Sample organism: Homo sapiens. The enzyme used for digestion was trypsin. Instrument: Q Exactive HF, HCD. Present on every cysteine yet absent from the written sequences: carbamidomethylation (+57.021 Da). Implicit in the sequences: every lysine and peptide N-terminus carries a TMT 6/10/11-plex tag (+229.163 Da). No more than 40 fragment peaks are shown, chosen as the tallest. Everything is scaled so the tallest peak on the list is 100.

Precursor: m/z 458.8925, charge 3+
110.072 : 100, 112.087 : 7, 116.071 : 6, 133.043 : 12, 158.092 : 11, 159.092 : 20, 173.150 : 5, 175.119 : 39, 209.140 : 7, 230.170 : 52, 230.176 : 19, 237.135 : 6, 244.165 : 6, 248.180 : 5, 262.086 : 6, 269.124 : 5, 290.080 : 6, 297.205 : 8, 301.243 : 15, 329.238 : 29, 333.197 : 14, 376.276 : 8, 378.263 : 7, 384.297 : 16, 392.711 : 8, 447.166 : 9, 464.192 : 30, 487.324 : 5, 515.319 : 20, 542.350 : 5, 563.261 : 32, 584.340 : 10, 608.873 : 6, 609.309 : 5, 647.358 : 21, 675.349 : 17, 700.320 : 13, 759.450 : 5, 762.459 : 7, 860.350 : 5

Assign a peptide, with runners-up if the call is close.
VWCHVCER - near certain

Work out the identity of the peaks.
175.119: y1 | 464.192: y3 | 563.261: y4 | 700.320: y5 | 860.350: y6 | 329.238: b1 | 515.319: b2 | 675.349: b3 | 158.092: y1-NH3 | 447.166: y3-NH3 | 301.243: a1 | 487.324: a2 | 647.358: a3 | 209.140: internal HV-CO | 237.135: internal HV | 262.086: internal CE-CO | 290.080: internal CE | 110.072: Imm-H | 112.087: Imm-R-NH3 | 133.043: Imm-C(cam) | 159.092: Imm-W | 230.170: whole tag